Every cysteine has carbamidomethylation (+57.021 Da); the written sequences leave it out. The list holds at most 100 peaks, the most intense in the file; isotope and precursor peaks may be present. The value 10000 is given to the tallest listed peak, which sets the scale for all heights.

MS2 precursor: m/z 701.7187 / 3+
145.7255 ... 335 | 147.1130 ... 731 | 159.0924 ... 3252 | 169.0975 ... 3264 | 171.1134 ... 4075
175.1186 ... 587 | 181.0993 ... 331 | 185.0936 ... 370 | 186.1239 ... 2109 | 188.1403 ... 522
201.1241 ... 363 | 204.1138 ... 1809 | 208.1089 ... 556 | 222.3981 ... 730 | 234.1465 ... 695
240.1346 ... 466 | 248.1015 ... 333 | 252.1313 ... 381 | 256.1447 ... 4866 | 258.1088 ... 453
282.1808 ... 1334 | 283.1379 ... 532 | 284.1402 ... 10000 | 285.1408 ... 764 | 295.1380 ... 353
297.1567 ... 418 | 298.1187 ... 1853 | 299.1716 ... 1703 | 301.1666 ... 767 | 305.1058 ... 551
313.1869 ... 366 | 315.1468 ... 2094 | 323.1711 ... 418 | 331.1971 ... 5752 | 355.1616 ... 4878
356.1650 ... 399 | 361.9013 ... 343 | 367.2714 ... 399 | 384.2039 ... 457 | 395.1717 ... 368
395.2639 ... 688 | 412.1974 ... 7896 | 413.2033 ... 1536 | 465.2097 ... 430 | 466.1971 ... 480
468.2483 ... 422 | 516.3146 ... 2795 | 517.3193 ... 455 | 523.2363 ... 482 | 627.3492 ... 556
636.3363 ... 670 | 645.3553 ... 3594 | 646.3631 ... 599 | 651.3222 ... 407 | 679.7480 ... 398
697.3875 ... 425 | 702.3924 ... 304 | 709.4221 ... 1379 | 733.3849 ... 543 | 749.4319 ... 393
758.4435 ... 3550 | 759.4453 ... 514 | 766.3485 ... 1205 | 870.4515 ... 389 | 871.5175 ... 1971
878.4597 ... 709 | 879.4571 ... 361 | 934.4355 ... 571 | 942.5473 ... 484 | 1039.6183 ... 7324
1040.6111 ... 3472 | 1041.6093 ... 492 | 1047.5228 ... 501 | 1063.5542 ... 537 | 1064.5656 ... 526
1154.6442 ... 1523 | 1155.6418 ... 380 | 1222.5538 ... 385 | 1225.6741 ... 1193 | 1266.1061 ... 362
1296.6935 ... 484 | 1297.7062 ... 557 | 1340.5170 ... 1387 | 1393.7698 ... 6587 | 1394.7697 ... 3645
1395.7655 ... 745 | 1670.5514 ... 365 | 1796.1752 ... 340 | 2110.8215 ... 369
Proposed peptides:
1. GLQPWQPAADPALIEGKPSK: 90%
PTMs: none
Error: +8.7 ppm
Cleavages seen: 14 of 19
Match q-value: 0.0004
From protein: Uncharacterized protein (SMACR_01844, A0A8S9A3L2)
Taxon: Sordaria macrospora
Residues whose order the peaks leave open: G1-L2, P4-Q6, P7-A8, G16-K17
What each peak is: internal-PW = 284.1402, internal-QPW = 412.1974, y10 = 1039.6183, y14 = 1393.7698, y3 = 331.1971, internal-PAAD = 355.1616, internal-PW-CO = 256.1447, b2 = 171.1134, y14 iso1 = 1394.7697, y6 = 645.3553, y7 = 758.4435, internal-PA = 169.0975, immonium W = 159.0924, y5 = 516.3146, internal-GK = 186.1239, internal-WQ = 315.1468, y8 = 871.5175, b3 = 299.1716, internal-QPW iso1 = 413.2033, y11 = 1154.6442, internal-PAL = 282.1808, y12 = 1225.6741, internal-PW iso1 = 285.1408, y14 iso2 = 1395.7655, y1 = 147.1130, b8 = 878.4597, y2 = 234.1465, internal-PALI = 395.2639, y6 iso1 = 646.3631, y6-H2O = 627.3492, y7 iso1 = 759.4453, y9 = 942.5473, internal-PAA = 240.1346, y5 iso1 = 517.3193, internal-AAD = 258.1088, y14++ = 697.3875, internal-QPA = 297.1567, internal-PWQPAA = 651.3222, internal-PAAD iso1 = 356.1650, y11 iso1 = 1155.6418, internal-PS = 185.0936, y3-H2O = 313.1869, b8 iso1 = 879.4571

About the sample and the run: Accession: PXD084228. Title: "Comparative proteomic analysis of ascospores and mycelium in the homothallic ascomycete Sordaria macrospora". The sample under study is from Sordaria macrospora. The sample: genotype: wild type; medium: SWG medium. Cleaved with trypsin. Fragmentation: HCD; instrument: Q Exactive HF.